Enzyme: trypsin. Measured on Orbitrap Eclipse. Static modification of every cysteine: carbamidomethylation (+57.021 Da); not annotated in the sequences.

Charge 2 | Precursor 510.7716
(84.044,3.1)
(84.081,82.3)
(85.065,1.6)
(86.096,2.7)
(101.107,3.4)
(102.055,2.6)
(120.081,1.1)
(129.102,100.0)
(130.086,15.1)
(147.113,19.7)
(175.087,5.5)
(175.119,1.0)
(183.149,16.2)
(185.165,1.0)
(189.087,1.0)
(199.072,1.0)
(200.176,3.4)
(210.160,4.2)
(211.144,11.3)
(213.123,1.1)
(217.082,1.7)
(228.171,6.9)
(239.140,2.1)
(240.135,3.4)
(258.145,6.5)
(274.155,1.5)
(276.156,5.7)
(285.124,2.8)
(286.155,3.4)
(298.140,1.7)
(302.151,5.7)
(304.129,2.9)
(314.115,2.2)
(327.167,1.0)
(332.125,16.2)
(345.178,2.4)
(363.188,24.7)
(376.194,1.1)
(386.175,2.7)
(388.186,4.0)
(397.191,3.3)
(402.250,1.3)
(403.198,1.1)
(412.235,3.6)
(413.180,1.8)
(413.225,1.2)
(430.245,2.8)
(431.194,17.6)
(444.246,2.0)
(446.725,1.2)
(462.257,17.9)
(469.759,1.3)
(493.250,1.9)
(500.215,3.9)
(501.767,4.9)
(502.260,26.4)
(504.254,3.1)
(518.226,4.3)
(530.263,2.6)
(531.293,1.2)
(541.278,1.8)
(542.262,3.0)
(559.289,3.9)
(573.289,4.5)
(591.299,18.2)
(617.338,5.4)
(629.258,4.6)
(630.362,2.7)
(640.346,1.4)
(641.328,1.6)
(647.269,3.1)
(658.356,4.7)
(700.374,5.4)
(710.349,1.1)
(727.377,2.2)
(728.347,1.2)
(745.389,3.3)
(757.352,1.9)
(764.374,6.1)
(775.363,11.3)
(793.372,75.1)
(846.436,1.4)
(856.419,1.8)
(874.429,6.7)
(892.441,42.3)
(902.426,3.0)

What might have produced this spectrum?
* KVW(ox)EVSEK	probable

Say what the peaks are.
147.113 is y1, 276.156 is y2, 363.188 is y3, 462.257 is y4, 591.299 is y5, 793.372 is y6, 397.191 is y6^2+, 892.441 is y7, 446.725 is y7^2+, 228.171 is b2, 430.245 is b3, 559.289 is b4, 658.356 is b5, 745.389 is b6, 874.429 is b7, 129.102 is y1-18, 130.086 is y1-17, 258.145 is y2-18, 345.178 is y3-18, 444.246 is y4-18, 573.289 is y5-18, 775.363 is y6-18, 388.186 is y6-18^2+, 210.160 is b2-18, 211.144 is b2-17, 412.235 is b3-18, 541.278 is b4-18, 542.262 is b4-17, 640.346 is b5-18, 641.328 is b5-17, 727.377 is b6-18, 856.419 is b7-18, 101.107 is a1, 200.176 is a2, 402.250 is a3, 531.293 is a4, 630.362 is a5, 846.436 is a7, 501.767 is p-18^2+, 502.260 is p-17^2+, 189.087 is internal-SE-28, 199.072 is internal-SE-18, 217.082 is internal-SE, 274.155 is internal-VW(ox)-28, 302.151 is internal-VW(ox), 304.129 is internal-W(ox)E-28, 314.115 is internal-W(ox)E-18, 332.125 is internal-W(ox)E, 413.180 is internal-VW(ox)E-18, 431.194 is internal-VW(ox)E, 518.226 is internal-W(ox)EVS, 530.263 is internal-VW(ox)EV, 84.044 is Imm-E-18, 84.081 is Imm-K-17, 102.055 is Imm-E

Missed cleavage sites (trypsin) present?
Number missed: 1, directly after K1.

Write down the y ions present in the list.
y1, y2, y3, y4, y5, y6 and y7.